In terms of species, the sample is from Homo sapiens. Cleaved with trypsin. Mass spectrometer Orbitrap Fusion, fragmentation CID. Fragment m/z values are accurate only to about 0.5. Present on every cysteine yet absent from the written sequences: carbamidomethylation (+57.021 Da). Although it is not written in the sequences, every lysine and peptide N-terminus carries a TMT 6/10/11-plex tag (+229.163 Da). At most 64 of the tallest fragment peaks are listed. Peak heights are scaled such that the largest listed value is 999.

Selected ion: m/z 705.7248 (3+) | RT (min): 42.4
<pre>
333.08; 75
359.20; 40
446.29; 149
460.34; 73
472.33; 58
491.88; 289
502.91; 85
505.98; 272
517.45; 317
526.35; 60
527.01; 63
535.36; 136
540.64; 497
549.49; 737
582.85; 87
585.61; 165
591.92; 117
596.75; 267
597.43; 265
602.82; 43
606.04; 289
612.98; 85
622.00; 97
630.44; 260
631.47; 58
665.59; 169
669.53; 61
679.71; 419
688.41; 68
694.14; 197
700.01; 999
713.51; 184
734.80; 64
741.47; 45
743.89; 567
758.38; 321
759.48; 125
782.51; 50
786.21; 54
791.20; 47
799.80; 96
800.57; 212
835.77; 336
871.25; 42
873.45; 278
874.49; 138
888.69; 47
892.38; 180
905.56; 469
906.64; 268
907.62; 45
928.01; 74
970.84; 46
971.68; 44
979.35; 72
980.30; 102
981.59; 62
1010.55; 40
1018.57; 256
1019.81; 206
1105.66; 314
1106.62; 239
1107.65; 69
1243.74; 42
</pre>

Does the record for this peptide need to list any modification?
None to report.

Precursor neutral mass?
With 1.00728 as the proton mass, (m/z − 1.00728) × 3 = 2114.153 Da.

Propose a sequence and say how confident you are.
EILQCHSLFQIALASR
Confidence: confident

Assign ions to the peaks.
y3 = 333.08, y4 = 446.29, y5 = 517.45, y6 = 630.44, y7 = 758.38, y8 = 905.56, y9 = 1018.57, y10 = 1105.66, y11++ = 622.00, b1 = 359.20, b2 = 472.33, b4 = 713.51, b5 = 873.45, b6 = 1010.55, b6++ = 505.98, b7++ = 549.49, b8++ = 606.04, b9++ = 679.71, b10++ = 743.89, b11++ = 799.80, b12++ = 835.77, b13++ = 892.38, b14++ = 928.01, y7-NH3 = 741.47, y11-H2O++ = 612.98, precursor-H2O+++ = 700.01, y6 isotope = 631.47, y7 isotope = 759.48, b5 isotope = 874.49, y8 isotope = 906.64, y10 isotope = 1106.62

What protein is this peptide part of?
Rho guanine nucleotide exchange factor 10 (ARHGEF10, O15013), residues 473 to 488.